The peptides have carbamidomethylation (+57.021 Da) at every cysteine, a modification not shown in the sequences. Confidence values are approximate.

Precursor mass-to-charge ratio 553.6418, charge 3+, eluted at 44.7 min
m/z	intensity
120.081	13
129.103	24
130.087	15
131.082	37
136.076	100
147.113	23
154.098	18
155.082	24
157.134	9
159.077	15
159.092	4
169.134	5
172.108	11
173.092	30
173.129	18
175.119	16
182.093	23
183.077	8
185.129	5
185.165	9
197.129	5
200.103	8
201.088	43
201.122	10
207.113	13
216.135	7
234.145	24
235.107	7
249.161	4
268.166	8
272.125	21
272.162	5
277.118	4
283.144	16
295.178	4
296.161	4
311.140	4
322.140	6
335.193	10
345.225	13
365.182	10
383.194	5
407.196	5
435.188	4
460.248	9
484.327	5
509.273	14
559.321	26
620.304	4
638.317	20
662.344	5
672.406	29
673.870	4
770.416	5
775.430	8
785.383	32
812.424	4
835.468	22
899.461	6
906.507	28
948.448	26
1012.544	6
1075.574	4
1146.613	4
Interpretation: QAISLAINRDEITSK
Confidence: 99%
Alternatives: none close
Elemental formula: C70H123N21O25; Precursor mass error: +2.2 ppm; Explained intensity: 20%; Bond coverage: 7 of 14; Residues whose order the peaks leave open: Q1-A2, S4-L5, I7-I12
Peaks accounted for:
234.145,y2
129.103,y1-18
182.093,b2-18
147.113,y1
130.087,y1-17
172.108,a2
335.193,y3
200.103,b2
183.077,b2-17
216.135,y2-18
383.194,b4-17
296.161,b3-17
295.178,b3-18
1146.613,y10
673.870,y12^2+
1075.574,y9

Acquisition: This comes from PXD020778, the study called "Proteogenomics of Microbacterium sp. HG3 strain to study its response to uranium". Source species: Microbacterium sp. The enzyme used for digestion was trypsin. MS used: Q Exactive HF.